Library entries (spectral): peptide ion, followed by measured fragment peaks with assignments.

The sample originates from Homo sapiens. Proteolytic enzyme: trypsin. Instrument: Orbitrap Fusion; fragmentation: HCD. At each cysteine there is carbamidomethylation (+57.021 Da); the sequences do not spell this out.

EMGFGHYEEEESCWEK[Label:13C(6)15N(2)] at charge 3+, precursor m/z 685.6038
120.072	9	?
120.081	92	immonium F
129.102	8	?
130.065	16	?
133.043	12	immonium C(cam)
136.075	25	immonium Y
137.103	13	?
137.115	12	y1-H2O
140.070	6	?
142.929	7	?
143.254	7	?
143.311	11	?
151.137	12	?
155.126	21	y1
157.157	7	?
159.092	61	immonium W
159.113	14	?
167.081	100	?
167.095	14	?
171.149	13	?
173.457	12	?
177.101	36	?
185.092	71	?
185.126	7	?
189.488	8	?
195.089	47	internal GH
202.082	9	?
210.026	52	?
215.084	28	?
225.097	33	?
233.096	61	a2
243.080	30	b2-H2O
247.075	13	?
248.070	10	internal SC
259.093	16	internal EE
261.091	9	b2
266.158	14	y2-H2O
266.441	9	?
284.168	18	y2
299.102	14	?
307.218	10	?
316.129	12	internal WE
338.181	13	?
343.150	9	?
358.152	24	internal GHY
371.182	27	?
375.175	11	?
399.178	32	internal GFGH
423.150	10	?
434.142	10	?
442.241	9	?
446.553	11	?
466.264	10	?
470.245	41	y3
487.194	22	internal GHYE
534.249	23	?
543.311	18	?
562.241	32	?
613.254	13	y4-NH3
616.244	20	?
630.282	44	y4
641.250	42	b6-H2O
691.286	28	?
692.310	11	?
713.324	17	?
715.328	20	?
717.314	95	y5
721.371	13	?
757.407	13	?
760.314	12	?
767.309	16	y11^2
787.322	15	?
795.812	28	y12^2
804.316	29	b7-H2O
822.419	14	?
828.343	17	y6-H2O
842.381	12	?
845.374	16	?
846.352	61	y6
870.089	13	?
874.400	14	?
888.862	15	y14-H2O^2
893.436	13	?
894.446	14	?
895.907	12	?
896.875	17	?
897.867	50	y14^2
921.454	16	?
933.351	55	b8-H2O
975.395	33	y7
992.496	15	?
993.515	13	?
1015.426	14	?
1062.399	53	b9-H2O
1086.478	15	?
1104.438	24	y8
1191.430	17	b10-H2O
1233.476	21	y9
1234.462	11	?
1396.543	42	y10
Estimated probability: 99%

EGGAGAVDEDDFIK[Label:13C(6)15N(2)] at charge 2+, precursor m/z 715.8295
120.080	50	immonium F
129.103	15	?
133.127	17	?
136.075	55	?
136.085	12	?
141.102	12	?
142.404	15	?
142.472	22	?
142.484	12	?
142.557	15	?
142.568	12	?
142.591	14	?
155.127	14	y1
158.919	12	?
159.092	24	?
159.112	22	?
169.060	16	b2-H2O
169.133	20	?
187.143	17	?
197.128	22	?
198.085	14	?
210.026	100	?
222.639	17	?
224.411	13	?
224.569	14	?
233.165	26	?
242.575	15	?
244.091	23	b3
269.124	20	?
282.178	15	?
284.161	15	?
297.118	30	b4-H2O
354.140	93	b5-H2O
425.177	36	b6-H2O
501.248	30	?
530.296	17	y4
564.314	19	?
565.318	28	?
572.791	21	?
751.342	27	?
751.864	21	?
774.374	32	y6
818.439	18	?
840.378	19	?
889.403	98	y7
893.459	24	?
894.476	24	?
981.489	19	?
988.480	74	y8
1059.502	21	y9
1116.538	63	y10
1187.577	23	y11
1227.592	16	?
1361.003	17	?
Estimated probability: 99%